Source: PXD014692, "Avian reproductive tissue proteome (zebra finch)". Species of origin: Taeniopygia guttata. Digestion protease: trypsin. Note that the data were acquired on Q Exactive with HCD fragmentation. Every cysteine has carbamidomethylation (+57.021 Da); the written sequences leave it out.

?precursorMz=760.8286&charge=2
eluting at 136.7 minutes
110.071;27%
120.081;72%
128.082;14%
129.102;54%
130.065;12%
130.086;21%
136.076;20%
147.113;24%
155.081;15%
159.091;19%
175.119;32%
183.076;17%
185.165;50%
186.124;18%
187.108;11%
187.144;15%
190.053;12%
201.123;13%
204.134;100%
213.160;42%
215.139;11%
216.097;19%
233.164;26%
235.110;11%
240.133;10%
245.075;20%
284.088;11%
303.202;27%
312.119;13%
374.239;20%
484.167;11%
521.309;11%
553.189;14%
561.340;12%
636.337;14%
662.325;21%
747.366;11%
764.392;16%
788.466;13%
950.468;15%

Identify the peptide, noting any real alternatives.
(pyro)-QAEDGSWQDFAVGK
Conf.: very likely, 90%

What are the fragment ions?
- y2, 204.134
- immonium F, 120.081
- y1-H2O, 129.102
- y3, 303.202
- y1, 147.113
- y1-NH3, 130.086
- y4, 374.239
- internal ED, 245.075
- immonium W, 159.091
- y2-H2O, 186.124
- b2, 183.076
- y7, 764.392
- y8, 950.468
- a2, 155.081
- y6, 636.337
- b6-H2O, 553.189
- b3, 312.119
- y2-NH3, 187.108
- y5, 521.309
- y7-NH3, 747.366
- b5, 484.167